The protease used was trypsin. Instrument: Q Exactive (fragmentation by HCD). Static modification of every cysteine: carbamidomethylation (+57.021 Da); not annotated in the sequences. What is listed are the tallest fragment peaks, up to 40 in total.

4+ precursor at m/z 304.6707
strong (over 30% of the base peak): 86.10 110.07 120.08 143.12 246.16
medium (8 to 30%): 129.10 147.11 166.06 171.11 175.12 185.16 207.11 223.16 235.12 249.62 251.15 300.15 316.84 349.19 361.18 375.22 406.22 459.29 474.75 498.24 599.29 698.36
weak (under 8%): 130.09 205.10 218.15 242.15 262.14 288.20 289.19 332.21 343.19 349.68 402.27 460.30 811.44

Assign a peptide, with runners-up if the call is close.
GIPHLVTHDAR, near certain

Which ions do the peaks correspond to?
m/z 86.10: imm L/I
m/z 110.07: imm H
m/z 143.12: a2
m/z 171.11: b2
m/z 175.12: y1
m/z 223.16: internal HL-CO
m/z 235.12: internal PH
m/z 246.16: y2
m/z 249.62: y4²⁺
m/z 251.15: internal HL
m/z 300.15: y5²⁺
m/z 316.84: y8³⁺
m/z 349.19: y9³⁺
m/z 349.68: y6²⁺
m/z 361.18: y3
m/z 406.22: y7²⁺
m/z 474.75: y8²⁺
m/z 498.24: y4
m/z 599.29: y5
m/z 698.36: y6
m/z 811.44: y7

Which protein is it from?
Small ribosomal subunit protein eS4 (Rps4x, P62702), residues 135 to 145; it is shared, with other genes numbering 1.